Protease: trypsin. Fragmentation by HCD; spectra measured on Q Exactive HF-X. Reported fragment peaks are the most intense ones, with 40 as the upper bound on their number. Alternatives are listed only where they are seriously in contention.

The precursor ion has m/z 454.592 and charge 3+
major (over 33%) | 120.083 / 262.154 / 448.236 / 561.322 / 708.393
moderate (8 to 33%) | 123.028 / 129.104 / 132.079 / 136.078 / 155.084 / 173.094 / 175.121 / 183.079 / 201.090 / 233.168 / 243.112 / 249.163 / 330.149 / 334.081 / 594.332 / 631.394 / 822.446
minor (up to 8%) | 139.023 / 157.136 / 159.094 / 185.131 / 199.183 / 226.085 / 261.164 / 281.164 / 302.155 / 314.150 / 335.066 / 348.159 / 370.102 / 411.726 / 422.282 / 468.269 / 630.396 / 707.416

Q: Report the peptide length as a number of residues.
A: Number of residues: 12.

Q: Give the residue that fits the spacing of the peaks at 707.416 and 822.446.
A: The two peaks differ by 115.030; this matches aspartate (D), residue mass 115.027.

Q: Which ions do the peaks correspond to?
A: 422.28 -> y3 +FKK, 594.33 -> y5 +GD, 707.42 -> y6 +L, 822.45 -> y7 +D, 411.73 -> y7 2+, 468.27 -> y8 2+ +L, 243.11 -> b2 +NQ, 314.15 -> b3 +A, 129.10 -> y1-H2O, 226.09 -> b2-NH3, 120.08 -> imm(F)

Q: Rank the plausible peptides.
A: NQALLDLGDFKK, near certain
Likely also present: EAFLWSR (2+, m/z 454.74): 175.12 -> y1, 201.09 -> b2, 262.15 -> y2, 348.16 -> b3, 448.24 -> y3, 561.32 -> y4, 708.39 -> y5